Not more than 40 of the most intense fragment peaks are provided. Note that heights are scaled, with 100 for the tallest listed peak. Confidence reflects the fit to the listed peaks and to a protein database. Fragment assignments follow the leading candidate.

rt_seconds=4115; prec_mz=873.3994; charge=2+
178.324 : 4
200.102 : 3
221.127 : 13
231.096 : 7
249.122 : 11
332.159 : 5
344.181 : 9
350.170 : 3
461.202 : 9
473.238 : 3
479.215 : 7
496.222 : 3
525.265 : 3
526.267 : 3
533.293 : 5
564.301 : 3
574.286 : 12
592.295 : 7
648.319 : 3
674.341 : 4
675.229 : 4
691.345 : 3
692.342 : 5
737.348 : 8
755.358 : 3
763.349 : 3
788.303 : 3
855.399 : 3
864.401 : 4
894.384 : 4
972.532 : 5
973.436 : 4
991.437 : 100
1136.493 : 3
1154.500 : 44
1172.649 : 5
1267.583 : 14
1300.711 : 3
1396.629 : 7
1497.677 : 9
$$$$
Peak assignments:
221.13  a2
231.10  internal TE
249.12  b2
332.16  b3-H2O
344.18  internal TEL
350.17  b3
461.20  b4-H2O
479.22  b4
496.22  y9++
533.29  y5
564.30  a5
574.29  b5-H2O
592.30  b5
648.32  y6
675.23  internal PMDDSE
737.35  b6-H2O
755.36  b6
763.35  y7
864.40  parent-H2O++
894.38  y8
991.44  y9
1136.49  y10-H2O
1154.50  y10
1267.58  y11
1396.63  y12
1497.68  y13
Leading candidate: TFTELYPMDDSELGK (99%)
PTMs: none | Cleavages seen: 9 of 14 | Observed mass: 1744.784 Da | Residues whose order the peaks leave open: T1-F2, S11-K15

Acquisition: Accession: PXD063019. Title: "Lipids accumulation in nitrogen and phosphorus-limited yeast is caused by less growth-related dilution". Species listed for the study: Yarrowia lipolytica and Rhodotorula toruloides. Sample details: strain: IFO0880; material: cells; method: label-free data-dependent acquisition, Orbitrap Fusion Lumos. Protease for the digest: trypsin. Fragmentation | HCD.